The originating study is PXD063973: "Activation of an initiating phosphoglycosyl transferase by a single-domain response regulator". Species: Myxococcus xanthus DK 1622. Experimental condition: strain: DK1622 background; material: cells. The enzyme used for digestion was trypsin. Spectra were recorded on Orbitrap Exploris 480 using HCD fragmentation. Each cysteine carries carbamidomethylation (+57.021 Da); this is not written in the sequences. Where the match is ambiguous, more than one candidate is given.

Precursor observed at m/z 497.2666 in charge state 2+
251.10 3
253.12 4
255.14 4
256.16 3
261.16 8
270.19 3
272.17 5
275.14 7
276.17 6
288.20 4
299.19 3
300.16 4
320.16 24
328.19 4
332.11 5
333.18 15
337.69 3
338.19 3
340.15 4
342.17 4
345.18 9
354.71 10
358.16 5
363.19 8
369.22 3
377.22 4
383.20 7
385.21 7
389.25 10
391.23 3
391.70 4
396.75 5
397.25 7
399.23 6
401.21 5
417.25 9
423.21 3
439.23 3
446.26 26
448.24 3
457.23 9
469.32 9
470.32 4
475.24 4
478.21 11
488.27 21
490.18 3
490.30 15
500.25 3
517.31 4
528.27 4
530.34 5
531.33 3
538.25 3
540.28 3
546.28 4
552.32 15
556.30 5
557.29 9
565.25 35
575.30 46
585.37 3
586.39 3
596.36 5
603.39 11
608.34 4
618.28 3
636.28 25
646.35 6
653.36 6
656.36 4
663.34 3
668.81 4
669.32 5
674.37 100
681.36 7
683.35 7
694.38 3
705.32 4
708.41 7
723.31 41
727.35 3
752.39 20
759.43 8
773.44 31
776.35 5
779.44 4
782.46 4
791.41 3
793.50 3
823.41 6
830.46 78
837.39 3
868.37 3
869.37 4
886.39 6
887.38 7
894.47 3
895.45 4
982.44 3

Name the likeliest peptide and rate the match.
YGVVELDAK (confidence 99%)

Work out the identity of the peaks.
256.16: GVV internal
300.16: LDA internal
320.16: b3
328.19: VVE internal
333.18: y3
340.15: ELD-H2O internal
358.16: ELD internal
385.21: GVVE internal
401.21: b4-H2O
446.26: y4
457.23: VELD internal
557.29: y5-H2O
575.30: y5
656.36: y6-H2O
674.37: y6
773.44: y7
830.46: y8
Apparently also in the isolation window: TKFILYSASDESK (3+), giving y3 363.19, b3 377.22, y4 478.21, b4 490.30, y5 565.25, b5 603.39, y6 636.28, y7 723.31